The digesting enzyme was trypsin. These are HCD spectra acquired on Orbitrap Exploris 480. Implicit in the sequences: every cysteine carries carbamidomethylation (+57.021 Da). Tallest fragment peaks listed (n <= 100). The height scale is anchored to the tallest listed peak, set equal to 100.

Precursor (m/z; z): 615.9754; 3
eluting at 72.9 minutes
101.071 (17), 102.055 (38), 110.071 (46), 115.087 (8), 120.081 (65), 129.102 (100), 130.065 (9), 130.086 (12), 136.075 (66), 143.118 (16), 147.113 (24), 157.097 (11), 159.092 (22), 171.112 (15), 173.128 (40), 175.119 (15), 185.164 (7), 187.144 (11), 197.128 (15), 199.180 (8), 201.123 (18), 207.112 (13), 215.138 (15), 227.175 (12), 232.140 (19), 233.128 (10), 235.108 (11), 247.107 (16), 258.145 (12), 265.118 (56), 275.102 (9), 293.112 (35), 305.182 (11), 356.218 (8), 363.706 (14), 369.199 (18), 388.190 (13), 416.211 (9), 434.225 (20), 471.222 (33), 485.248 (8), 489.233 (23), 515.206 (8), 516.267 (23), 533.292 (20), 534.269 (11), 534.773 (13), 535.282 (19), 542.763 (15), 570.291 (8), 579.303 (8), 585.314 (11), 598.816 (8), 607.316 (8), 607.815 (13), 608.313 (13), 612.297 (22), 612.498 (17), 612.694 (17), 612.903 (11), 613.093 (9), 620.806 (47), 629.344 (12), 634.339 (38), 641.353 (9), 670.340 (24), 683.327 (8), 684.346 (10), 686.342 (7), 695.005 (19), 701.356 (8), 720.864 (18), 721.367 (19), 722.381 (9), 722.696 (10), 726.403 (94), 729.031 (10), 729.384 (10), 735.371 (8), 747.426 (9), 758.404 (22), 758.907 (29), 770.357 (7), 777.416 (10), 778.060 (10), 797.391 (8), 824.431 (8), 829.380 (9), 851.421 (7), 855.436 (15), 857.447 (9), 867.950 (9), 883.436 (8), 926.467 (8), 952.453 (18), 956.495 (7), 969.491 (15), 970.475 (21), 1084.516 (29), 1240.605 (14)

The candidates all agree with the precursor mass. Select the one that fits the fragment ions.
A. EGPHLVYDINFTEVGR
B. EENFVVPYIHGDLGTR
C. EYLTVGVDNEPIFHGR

C
Series b and y, matched ions: 3 for A, 2 for B and 15 for C.

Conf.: high
Peak identities:
* 102.055 = a1
* 110.071 = imm. H
* 120.081 = imm. F
* 129.102 = VG-CO internal
* 136.075 = imm. Y
* 157.097 = VG internal
* 173.128 = TV-CO internal
* 175.119 = y1
* 187.144 = LT-CO internal
* 197.128 = LT-H2O internal
* 201.123 = TV internal
* 215.138 = LT internal
* 232.140 = y2
* 258.145 = TVG internal
* 265.118 = a2
* 275.102 = b2-H2O
* 293.112 = b2
* 363.706 = y6^2
* 369.199 = y3
* 388.190 = b3-H2O
* 485.248 = y8^2
* 489.233 = b4-H2O
* 516.267 = y4
* 542.763 = y9^2
* 612.297 = y11-NH3^2
* 620.806 = y11^2
* 670.340 = y12^2
* 720.864 = y13^2
* 721.367 = y13^2 M+1
* 726.403 = y6
* 969.491 = y8
* 1084.516 = y9
* 1240.605 = y11